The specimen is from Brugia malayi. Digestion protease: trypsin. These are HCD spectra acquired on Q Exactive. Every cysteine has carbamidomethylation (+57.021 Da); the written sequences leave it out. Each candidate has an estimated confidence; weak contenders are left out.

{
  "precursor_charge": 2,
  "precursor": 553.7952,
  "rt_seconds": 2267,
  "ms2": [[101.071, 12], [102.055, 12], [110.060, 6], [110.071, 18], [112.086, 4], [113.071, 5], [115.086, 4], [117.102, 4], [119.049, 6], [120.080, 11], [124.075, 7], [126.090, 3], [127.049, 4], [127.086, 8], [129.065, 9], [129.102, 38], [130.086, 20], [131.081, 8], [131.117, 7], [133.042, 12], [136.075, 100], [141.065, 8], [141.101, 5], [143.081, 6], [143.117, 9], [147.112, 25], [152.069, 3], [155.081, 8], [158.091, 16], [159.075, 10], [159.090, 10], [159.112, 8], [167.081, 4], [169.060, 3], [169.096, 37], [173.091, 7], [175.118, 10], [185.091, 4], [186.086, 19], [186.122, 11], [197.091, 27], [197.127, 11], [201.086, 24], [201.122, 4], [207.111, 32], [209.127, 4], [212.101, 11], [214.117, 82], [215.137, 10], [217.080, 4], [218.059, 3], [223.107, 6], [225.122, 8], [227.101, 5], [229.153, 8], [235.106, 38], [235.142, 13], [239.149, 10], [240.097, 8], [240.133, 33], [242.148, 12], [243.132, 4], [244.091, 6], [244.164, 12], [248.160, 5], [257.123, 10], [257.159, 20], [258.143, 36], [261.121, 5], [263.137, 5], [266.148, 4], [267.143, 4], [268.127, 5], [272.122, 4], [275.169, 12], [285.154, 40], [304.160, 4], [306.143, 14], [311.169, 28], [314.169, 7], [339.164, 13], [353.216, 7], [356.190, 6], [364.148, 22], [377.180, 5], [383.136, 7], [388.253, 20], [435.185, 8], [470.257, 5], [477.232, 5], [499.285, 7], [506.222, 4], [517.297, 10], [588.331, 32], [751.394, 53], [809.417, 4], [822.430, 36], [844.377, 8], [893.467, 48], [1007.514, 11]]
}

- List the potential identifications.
  VNAAYAELQK (99%)

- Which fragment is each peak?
  147.112	y1
275.169	y2
388.253	y3
517.297	y4
588.331	y5
751.394	y6
822.430	y7
893.467	y8
1007.514	y9
214.117	b2
285.154	b3
356.190	b4
129.102	y1-H2O
130.086	y1-NH3
258.143	y2-NH3
499.285	y4-H2O
197.091	b2-NH3
267.143	b3-H2O
268.127	b3-NH3
339.164	b4-NH3
186.122	a2
257.159	a3
115.086	internal AA-CO
143.081	internal AA
158.091	internal NA-CO
173.091	internal AE-CO
186.086	internal NA
201.086	internal AE
207.111	internal AY-CO
215.137	internal EL-CO
225.122	internal EL-H2O
235.106	internal AY
242.148	internal LQ
243.132	internal EL
257.123	internal NAA
306.143	internal AAY
314.169	internal AEL
364.148	internal YAE
377.180	internal AAYA
435.185	internal AYAE
477.232	internal YAEL
101.071	Imm-Q
102.055	Imm-E
136.075	Imm-Y

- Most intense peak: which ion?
  The peak at m/z 136.075 comes from Imm-Y, that is, the immonium ion of tyrosine.

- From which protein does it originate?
  arginine kinase (Bm4803, A0A0H5S1A6), residues 48 to 57.